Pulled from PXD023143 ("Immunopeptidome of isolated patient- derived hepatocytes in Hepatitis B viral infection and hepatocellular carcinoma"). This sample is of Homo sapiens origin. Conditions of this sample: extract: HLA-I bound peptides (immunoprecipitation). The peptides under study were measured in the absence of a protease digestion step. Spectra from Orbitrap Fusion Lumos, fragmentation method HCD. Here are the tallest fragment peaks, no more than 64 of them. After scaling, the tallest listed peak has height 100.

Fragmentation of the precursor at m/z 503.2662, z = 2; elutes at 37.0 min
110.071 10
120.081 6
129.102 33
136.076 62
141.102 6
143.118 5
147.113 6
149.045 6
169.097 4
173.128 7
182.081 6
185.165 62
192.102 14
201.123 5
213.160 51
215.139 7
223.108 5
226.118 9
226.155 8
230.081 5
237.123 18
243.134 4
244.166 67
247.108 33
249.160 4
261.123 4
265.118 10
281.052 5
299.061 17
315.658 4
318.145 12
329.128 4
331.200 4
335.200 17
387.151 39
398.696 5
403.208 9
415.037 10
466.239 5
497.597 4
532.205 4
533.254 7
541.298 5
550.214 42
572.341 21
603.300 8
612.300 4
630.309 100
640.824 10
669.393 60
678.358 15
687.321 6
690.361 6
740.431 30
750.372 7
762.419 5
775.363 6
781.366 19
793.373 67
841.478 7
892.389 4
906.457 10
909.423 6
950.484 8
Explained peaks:
147.11 y1 +K
244.17 y2 +P
533.25 y5 +SSD
630.31 y6 +P
315.66 y6 2+
793.37 y7 +Y
906.46 y8 +L
213.16 b2 +VL
129.10 y1-H2O
226.16 y2-H2O
612.30 y6-H2O
775.36 y7-H2O
185.17 a2
261.12 int YP
387.15 int PSSD
136.08 immonium Y
Peptide call: VLYPSSDPK 99%
Mods: none
Elemental formula: C46H72N10O15
Precursor mass error: -0.0 ppm
Share of listed intensity explained: 51%
Backbone bonds with an ion: 6 of 8
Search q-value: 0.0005
Neutral mass: 1004.518 Da
Order not fixed by the main ion series: S5-D7
Probable co-eluting peptide: YTAPPLQSK [z=2] - b2 265.12, y5 572.34, y6 669.39, y7 740.43, y8 841.48